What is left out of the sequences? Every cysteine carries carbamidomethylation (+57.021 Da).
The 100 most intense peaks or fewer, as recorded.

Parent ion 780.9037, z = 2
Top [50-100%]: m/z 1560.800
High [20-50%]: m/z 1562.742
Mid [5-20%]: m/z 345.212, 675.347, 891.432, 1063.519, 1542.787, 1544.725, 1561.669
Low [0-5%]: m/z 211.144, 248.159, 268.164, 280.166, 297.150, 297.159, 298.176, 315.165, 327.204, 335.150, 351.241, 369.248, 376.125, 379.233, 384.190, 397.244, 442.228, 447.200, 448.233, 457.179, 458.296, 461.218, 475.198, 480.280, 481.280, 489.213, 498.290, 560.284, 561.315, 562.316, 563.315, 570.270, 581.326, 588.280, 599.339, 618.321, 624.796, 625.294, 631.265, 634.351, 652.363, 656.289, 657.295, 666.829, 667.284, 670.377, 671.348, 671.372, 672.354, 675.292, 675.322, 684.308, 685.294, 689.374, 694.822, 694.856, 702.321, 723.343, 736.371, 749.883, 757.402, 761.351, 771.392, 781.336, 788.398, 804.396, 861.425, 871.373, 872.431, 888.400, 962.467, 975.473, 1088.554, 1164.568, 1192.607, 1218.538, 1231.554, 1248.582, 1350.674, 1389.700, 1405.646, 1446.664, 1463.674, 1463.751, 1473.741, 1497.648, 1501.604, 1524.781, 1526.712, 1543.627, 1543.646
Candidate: PLSVTTASDQLLCR
Probability: 99%
Elemental formula: C65H113N19O23S | Calculated mass: 1559.7977 Da | Bond coverage: 12 of 13 | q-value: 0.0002 | Protein match: Aminoglycoside phosphotransferase (Amuc_0729, B2UQ31) | Position in protein: 4-17 | Precursor neutral mass: 1559.793 Da | Specificity: one end was not made by the enzyme | Order not fixed by the main ion series: C13-R14
Matched peaks: 1560.800 (precursor) | 891.432 (y7) | 1063.519 (y9) | 804.396 (y6) | 1164.568 (y10) | 962.467 (y8) | 1350.674 (y12) | 498.290 (b5) | 298.176 (b3) | 397.244 (b4) | 689.374 (y5) | 379.233 (b4-H2O) | 369.248 (a4) | 599.339 (b6) | 652.363 (b7-H2O) | 670.377 (b7) | 581.326 (b6-H2O) | 448.233 (y3) | 335.150 (y2) | 872.431 (b9) | 280.166 (b3-H2O) | 1463.751 (y13) | 757.402 (b8) | 480.280 (b5-H2O) | 561.315 (y4) | 666.829 (y12-H2O²⁺) | 481.280 (b5-H2O 13C) | 211.144 (b2)

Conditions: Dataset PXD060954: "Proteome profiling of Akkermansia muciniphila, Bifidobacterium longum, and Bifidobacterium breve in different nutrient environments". The biological material was derived from Akkermansia muciniphila ATCC BAA-835. The study asks how glycans shape growth and protein expression of Akkermansia muciniphila, Bifidobacterium breve and Bifidobacterium longum in monoculture and pairwise co-culture. Cultures were grown anaerobically for 24 h in BHI base medium alone or with glucose + N-acetylglucosamine, mucin or arabinoxylan, with three biological replicates each, and analysed by label-free proteomics. Experimental condition: strain: ATCC BAA-835; treatment: monoculture; medium: BHI base medium; material: cell pellet; time: 24 h. Peptides were generated by digestion with trypsin. Instrument = timsTOF Pro.